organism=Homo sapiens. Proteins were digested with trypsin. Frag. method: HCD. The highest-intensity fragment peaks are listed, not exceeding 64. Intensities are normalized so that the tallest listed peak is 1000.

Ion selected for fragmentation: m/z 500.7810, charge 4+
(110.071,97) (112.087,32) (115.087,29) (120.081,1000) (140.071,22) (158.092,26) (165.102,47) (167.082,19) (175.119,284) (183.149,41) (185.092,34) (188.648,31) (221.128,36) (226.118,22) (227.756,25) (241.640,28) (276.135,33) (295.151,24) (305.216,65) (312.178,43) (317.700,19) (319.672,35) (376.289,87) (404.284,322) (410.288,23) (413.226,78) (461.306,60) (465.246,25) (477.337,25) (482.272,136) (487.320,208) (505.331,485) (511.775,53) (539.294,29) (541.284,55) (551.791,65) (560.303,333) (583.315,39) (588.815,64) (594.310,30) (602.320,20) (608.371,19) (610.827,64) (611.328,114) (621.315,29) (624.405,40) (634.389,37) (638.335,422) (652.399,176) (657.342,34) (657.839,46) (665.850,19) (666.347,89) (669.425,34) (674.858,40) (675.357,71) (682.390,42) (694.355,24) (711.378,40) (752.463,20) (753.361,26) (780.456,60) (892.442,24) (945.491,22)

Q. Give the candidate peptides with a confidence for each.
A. (tmtpro)-VTFQTPLRDPQTHR
Certainty: 0.99

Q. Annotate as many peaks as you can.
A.
immonium H	110.071
immonium R-NH3	112.087
immonium F	120.081
y1-NH3	158.092
y1	175.119
PQ internal	226.118
FQ internal	276.135
y2-NH3	295.151
intact tag	305.216
y2	312.178
y5 2+	319.672
a1	376.289
b1	404.284
y3	413.226
a2	477.337
PLRD internal	482.272
b2-H2O	487.320
b2	505.331
y8 2+	511.775
y4	541.284
y9-NH3 2+	551.791
y9 2+	560.303
y10-NH3 2+	602.320
y10 2+	610.827
y5-NH3	621.315
a3	624.405
b3-H2O	634.389
y5	638.335
b3	652.399
y11-H2O 2+	665.850
y11-NH3 2+	666.347
y11 2+	674.858
a4	752.463
y6	753.361
b4	780.456
y7-NH3	892.442

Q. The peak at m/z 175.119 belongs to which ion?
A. Identity of m/z 175.119: y1 - the last residue (R), charge 1+.

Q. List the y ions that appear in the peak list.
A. y1, y2, y3, y4, y5, y6, y8, y9, y10 and y11.